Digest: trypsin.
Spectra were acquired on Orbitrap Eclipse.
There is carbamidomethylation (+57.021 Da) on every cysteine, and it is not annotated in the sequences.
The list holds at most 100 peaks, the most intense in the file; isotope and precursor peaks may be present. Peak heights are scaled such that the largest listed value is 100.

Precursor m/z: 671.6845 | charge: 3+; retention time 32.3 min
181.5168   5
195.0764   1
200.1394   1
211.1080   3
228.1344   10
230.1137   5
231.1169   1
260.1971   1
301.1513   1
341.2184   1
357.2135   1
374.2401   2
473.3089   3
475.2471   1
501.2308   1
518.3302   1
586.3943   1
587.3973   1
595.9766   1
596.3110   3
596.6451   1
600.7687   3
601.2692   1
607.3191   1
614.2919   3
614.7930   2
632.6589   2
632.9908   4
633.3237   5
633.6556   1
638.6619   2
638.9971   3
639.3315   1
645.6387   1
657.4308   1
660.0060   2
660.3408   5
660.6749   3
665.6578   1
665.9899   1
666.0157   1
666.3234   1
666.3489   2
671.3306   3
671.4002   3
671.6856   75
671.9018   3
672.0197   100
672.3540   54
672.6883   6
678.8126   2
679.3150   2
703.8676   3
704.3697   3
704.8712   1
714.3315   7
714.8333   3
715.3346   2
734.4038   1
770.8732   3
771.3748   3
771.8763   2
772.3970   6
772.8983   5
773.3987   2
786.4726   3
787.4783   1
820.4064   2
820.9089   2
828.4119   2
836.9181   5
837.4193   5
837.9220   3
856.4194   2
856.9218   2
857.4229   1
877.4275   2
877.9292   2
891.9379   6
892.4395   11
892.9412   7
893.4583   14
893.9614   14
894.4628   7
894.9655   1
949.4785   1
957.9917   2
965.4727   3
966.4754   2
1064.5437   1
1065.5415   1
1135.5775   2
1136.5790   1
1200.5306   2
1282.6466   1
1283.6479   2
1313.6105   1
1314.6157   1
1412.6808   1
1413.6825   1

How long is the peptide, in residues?
Number of residues: 17.

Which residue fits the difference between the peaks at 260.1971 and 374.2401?
The spacing comes out at 114.0430. That corresponds to asparagine (N), residue mass 114.0429.

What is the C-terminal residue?
Lysine (K).

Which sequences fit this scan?
- VQLEHGREYDEAIVNLK (99%)

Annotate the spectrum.
200.1394  a2
211.1080  b2-NH3
228.1344  b2
260.1971  y2
341.2184  b3
357.2135  y3-NH3
374.2401  y3
473.3089  y4
475.2471  b8^2
586.3943  y5
595.9766  y15^3
607.3191  b5
614.2919  b10^2
614.7930  b10^2+i
638.6619  y16^3
638.9971  y16^3+i
639.3315  y16^3+2i
657.4308  y6
666.0157  prec-NH3^3
666.3489  y11-H2O^2
671.6856  prec^3
672.0197  prec^3+i
672.3540  prec^3+2i
672.6883  prec^3+3i
678.8126  b11^2
679.3150  b11^2+i
703.8676  y12^2
704.3697  y12^2+i
704.8712  y12^2+2i
714.3315  b12^2
714.8333  b12^2+i
715.3346  b12^2+2i
770.8732  b13^2
771.3748  b13^2+i
771.8763  b13^2+2i
772.3970  y13^2
772.8983  y13^2+i
773.3987  y13^2+2i
786.4726  y7
787.4783  y7+i
820.4064  b14^2
820.9089  b14^2+i
828.4119  y14-NH3^2
836.9181  y14^2
837.4193  y14^2+i
837.9220  y14^2+2i
877.4275  b15^2
877.9292  b15^2+i
893.4583  y15^2
893.9614  y15^2+i
894.4628  y15^2+2i
894.9655  y15^2+3i
949.4785  b8